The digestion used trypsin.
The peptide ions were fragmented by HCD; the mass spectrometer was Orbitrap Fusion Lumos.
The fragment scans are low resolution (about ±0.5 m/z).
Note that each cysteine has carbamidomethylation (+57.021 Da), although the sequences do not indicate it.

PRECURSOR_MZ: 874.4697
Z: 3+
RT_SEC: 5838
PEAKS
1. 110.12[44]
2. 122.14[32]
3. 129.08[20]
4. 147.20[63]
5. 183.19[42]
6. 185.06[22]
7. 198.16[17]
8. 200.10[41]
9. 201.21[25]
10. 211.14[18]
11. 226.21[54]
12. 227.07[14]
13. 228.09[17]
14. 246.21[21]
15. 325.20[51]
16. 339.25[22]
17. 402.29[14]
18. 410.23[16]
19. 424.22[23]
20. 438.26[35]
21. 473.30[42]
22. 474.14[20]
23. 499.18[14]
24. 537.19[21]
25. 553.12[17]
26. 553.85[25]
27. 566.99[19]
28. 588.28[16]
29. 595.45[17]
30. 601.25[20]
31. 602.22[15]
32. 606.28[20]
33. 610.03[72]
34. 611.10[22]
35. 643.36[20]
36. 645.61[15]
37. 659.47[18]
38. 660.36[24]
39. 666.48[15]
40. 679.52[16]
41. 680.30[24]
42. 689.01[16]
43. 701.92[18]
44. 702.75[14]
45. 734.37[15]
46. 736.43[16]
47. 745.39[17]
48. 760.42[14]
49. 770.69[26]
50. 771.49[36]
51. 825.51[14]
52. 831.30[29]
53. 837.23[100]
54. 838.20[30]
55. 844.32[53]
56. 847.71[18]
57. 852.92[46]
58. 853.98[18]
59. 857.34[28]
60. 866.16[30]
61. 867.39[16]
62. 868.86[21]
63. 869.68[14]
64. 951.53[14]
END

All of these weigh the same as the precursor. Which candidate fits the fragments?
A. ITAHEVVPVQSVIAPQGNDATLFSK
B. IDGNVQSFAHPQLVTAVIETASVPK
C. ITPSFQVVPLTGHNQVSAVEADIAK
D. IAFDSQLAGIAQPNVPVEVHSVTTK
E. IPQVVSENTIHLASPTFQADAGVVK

(E)
The number of matched b and y ions is 8 for A, 5 for B, 4 for C, 3 for D and 21 for E.

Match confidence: 0.99
Fragment matches: 110.12 is Imm-H, 129.08 is y1-18, 147.20 is y1, 183.19 is a2, 211.14 is b2, 246.21 is y2, 339.25 is b3, 402.29 is y4, 438.26 is b4, 473.30 is y5, 537.19 is b5, 566.99 is y11^2, 588.28 is y6, 610.03 is b11^2, 659.47 is y7, 666.48 is b12^2, 701.92 is b13^2, 736.43 is b7-17 or b14-18^2, 745.39 is b14^2, 837.23 is y24^3, 844.32 is b16^2, 951.53 is b9-17